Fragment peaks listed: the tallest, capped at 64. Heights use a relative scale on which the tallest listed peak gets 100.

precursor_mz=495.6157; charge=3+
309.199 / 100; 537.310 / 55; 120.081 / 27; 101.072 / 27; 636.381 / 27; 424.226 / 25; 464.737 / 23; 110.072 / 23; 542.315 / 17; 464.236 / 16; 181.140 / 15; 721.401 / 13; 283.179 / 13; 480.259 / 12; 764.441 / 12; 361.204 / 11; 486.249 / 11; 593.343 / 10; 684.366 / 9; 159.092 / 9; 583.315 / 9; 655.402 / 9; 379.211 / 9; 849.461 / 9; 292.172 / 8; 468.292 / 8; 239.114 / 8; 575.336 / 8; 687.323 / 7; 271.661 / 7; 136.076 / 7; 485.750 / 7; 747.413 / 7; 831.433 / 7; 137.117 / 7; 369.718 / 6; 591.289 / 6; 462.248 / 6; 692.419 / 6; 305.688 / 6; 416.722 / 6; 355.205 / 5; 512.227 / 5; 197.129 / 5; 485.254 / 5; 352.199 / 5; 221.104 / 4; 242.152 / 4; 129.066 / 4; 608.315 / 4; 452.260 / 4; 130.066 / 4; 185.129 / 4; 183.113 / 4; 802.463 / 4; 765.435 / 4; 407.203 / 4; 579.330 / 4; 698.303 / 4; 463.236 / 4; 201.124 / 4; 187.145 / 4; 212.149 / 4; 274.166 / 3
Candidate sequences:
1) LQHTLQQVLDQR[Label:13C(6)] (confidence 0.99)
Molecular formula: C57[13C]6H107N21O20 | Intensity explained: 59% | Backbone bonds with an ion: 10 of 11 | Organism: Homo sapiens
Fragment annotation:
101.072,imm(Q)
110.072,imm(H)
181.140,y1
221.104,int(HT-H2O)
239.114,int(HT)
242.152,b2
292.172,y2-NH3
309.199,y2
352.199,b6-H2O++
361.204,b6++
379.211,b3
407.203,y3-NH3
416.722,b7-NH3++
424.226,y3
452.260,a4
462.248,b4-H2O
463.236,b4-NH3
480.259,b4
537.310,y4
575.336,b5-H2O
593.343,b5
636.381,y5
721.401,b6
747.413,y6-NH3
764.441,y6
849.461,b7

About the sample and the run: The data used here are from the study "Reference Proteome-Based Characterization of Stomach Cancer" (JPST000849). Taxonomy: Homo sapiens. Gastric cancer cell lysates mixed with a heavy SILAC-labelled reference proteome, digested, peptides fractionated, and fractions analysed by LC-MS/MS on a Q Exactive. Conditions of this sample: strain: SNU-16; material: cells; health: stomach cancer; fraction: fraction 6. The sample was digested using trypsin. Instrument and fragmentation method: Q Exactive, HCD.